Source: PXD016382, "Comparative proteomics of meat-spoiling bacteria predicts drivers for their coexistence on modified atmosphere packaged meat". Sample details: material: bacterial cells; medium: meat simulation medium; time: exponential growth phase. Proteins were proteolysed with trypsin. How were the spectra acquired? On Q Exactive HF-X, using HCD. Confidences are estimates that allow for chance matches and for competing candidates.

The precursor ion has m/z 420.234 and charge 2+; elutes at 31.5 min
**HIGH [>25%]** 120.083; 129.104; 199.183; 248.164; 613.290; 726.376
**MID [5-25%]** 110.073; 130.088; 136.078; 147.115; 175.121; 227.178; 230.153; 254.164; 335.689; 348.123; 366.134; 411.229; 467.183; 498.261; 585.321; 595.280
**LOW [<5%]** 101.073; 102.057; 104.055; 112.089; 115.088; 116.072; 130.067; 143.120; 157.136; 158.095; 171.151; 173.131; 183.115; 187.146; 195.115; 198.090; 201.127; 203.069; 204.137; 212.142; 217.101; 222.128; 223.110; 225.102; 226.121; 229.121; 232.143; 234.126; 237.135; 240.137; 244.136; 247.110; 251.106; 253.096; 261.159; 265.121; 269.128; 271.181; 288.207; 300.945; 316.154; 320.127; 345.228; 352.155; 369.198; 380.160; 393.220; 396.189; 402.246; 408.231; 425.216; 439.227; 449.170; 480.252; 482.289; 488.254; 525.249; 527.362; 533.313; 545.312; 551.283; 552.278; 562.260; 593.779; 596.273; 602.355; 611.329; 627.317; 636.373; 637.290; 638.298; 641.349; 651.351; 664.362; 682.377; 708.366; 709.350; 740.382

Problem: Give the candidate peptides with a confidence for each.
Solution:
- LIDSYTK [0.99]

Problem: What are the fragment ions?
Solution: 129.104 -> y1-H2O+, 130.088 -> y1-NH3+, 136.078 -> Y immonium, 147.115 -> y1+, 199.183 -> a2+, 201.127 -> int. ID-CO, 203.069 -> int. DS, 223.110 -> int. SY-CO, 227.178 -> b2+, 229.121 -> int. ID, 230.153 -> y2-H2O+, 247.110 -> int. YT-H2O, 248.164 -> y2+, 251.106 -> int. SY, 265.121 -> int. YT, 316.154 -> int. IDS, 348.123 -> int. DSY-H2O, 352.155 -> int. SYT, 366.134 -> int. DSY, 393.220 -> y3-H2O+, 411.229 -> y3+, 467.183 -> int. DSYT, 480.252 -> y4-H2O+, 498.261 -> y4+, 595.280 -> y5-H2O+, 613.290 -> y5+, 708.366 -> y6-H2O+, 709.350 -> y6-NH3+, 726.376 -> y6+

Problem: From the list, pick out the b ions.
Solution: b2.